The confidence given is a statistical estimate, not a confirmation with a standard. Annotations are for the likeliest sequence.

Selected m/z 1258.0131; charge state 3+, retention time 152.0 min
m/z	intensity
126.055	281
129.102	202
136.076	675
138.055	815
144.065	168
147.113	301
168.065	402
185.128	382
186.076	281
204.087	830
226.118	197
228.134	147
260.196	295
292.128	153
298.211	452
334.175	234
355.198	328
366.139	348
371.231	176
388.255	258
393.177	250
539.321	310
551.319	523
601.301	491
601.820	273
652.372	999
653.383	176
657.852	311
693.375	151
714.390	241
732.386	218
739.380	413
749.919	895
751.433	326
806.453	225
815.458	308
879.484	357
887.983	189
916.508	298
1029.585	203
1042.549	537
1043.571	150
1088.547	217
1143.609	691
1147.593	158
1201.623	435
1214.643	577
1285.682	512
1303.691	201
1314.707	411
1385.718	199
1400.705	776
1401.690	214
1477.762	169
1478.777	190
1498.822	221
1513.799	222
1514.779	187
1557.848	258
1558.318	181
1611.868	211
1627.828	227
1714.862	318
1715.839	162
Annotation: 129.10 -> y1-H2O; 136.08 -> Y immonium; 147.11 -> y1; 185.13 -> b2; 228.13 -> int. NL; 260.20 -> y2; 292.13 -> int. YQ; 298.21 -> b3; 334.18 -> int. GIY; 355.20 -> int. IPSG; 371.23 -> y3-NH3; 388.26 -> y3; 393.18 -> int. TYQ; 539.32 -> b6; 551.32 -> y4; 652.37 -> y5; 751.43 -> y6; 815.46 -> b8; 879.48 -> y7; 916.51 -> b9; 1029.59 -> b10; 1042.55 -> y8; 1143.61 -> y9; 1214.64 -> y10; 1285.68 -> y11; 1385.72 -> b13; 1400.71 -> y12; 1498.82 -> b14; 1513.80 -> y13; 1627.83 -> y14; 1714.86 -> y15
ID: LAIPSGIYTLQNNLLYVALSNLDAATYQVTYQLK, probability 0.99
Mods: none
Molecular formula: C174H275N41O52
Calculated mass: 3771.0135 Da
Precursor mass error: +1.1 ppm
Cleavages seen: 23 of 33
Protein's organism: Mus musculus

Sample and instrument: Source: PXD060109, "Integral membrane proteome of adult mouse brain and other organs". Source organism: Mus musculus. Sample conditions: genotype: wild type; material: intestine; extract: integral membrane fraction (carbonate-extracted); time: adult. Cleavage enzyme: trypsin.